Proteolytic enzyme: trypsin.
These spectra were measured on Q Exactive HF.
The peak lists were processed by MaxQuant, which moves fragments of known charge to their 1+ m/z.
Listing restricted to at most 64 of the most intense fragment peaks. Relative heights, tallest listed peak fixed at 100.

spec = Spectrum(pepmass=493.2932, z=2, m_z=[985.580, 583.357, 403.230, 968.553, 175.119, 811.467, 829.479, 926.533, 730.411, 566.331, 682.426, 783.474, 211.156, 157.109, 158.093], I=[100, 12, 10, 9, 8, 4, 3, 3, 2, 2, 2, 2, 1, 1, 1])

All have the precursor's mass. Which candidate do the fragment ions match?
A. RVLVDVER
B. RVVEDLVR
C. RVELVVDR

A, i.e. RVLVDVER. Looking at matched b and y ions, we get 7 for A, 4 for B and 4 for C.

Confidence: firm, 99%
Assignments:
m/z 157.109: y1-H2O
m/z 158.093: y1-NH3
m/z 175.119: y1
m/z 403.230: y3
m/z 566.331: b5-NH3
m/z 583.357: b5
m/z 682.426: b6
m/z 730.411: y6
m/z 783.474: a7
m/z 811.467: b7
m/z 829.479: y7
m/z 985.580: precursor